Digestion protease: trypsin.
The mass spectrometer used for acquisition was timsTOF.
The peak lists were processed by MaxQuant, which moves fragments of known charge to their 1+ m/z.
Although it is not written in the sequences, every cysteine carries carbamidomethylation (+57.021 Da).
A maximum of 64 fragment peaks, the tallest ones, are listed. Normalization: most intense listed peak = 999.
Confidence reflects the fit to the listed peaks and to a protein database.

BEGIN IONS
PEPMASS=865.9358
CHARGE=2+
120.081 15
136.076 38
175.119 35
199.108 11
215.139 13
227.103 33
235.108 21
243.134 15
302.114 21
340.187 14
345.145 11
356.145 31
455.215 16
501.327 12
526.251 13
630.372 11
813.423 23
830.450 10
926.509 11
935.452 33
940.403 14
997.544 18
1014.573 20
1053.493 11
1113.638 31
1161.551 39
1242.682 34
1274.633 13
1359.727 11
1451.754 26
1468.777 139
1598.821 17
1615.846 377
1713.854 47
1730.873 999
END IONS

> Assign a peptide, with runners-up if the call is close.
DFPEEVAIAEELGRR, probability 99%

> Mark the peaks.
y1 (175.119) | y4 (501.327) | y5 (630.372) | y7 (830.450) | y9 (1014.573) | y10 (1113.638) | y11 (1242.682) | y13 (1468.777) | y14 (1615.846) | y7-NH3 (813.423) | y8-NH3 (926.509) | y9-NH3 (997.544) | y13-NH3 (1451.754) | y14-NH3 (1598.821) | a2 (235.108) | prec (1730.873) | int. PEE (356.145) | int. PEEV (455.215) | int. PEEVA (526.251) | F immonium (120.081)

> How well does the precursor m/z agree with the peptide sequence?
Error in ppm: -3.7 (calculated m/z 865.9390).

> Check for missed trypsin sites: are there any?
The count is 1, after R14.

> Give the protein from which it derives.
Pro-glucagon (Gcg, P55095), residues 131 to 145.

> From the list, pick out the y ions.
y1, y4, y5, y7, y9, y10, y11, y13 and y14.